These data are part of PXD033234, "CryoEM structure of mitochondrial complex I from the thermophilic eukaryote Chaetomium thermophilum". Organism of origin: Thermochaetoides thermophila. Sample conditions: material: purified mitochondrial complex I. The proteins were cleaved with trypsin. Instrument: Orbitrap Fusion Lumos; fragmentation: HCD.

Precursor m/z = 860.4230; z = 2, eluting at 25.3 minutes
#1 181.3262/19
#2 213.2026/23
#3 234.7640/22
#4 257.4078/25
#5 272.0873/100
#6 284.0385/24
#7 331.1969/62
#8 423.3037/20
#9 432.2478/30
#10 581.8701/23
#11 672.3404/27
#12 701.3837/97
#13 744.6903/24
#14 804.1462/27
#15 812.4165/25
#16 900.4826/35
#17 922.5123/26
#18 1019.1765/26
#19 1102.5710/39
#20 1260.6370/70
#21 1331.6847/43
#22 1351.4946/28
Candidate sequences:
  DSSVAGTTTAQPTATPSK | 0.90
Monoisotopic mass: 1718.8323 Da
Mass error: -0.5 ppm
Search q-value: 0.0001
Source protein: Nucleoporin NIC96 (NIC96, G0S024)
Residues: 304-321
Organism: Chaetomium thermophilum
Order not shown by the fragments: D1-V4, G6-T7, A10-Q11, P12-A14, P16-K18
Ion assignments:
#1 181.3262/19 unassigned
#2 213.2026/23 unassigned
#3 234.7640/22 unassigned
#4 257.4078/25 unassigned
#5 272.0873/100 b3-H2O
#6 284.0385/24 unassigned
#7 331.1969/62 y3
#8 423.3037/20 unassigned
#9 432.2478/30 y4
#10 581.8701/23 unassigned
#11 672.3404/27 unassigned
#12 701.3837/97 y7
#13 744.6903/24 unassigned
#14 804.1462/27 unassigned
#15 812.4165/25 y8-NH3
#16 900.4826/35 y9
#17 922.5123/26 unassigned
#18 1019.1765/26 unassigned
#19 1102.5710/39 y11
#20 1260.6370/70 y13
#21 1331.6847/43 y14
#22 1351.4946/28 unassigned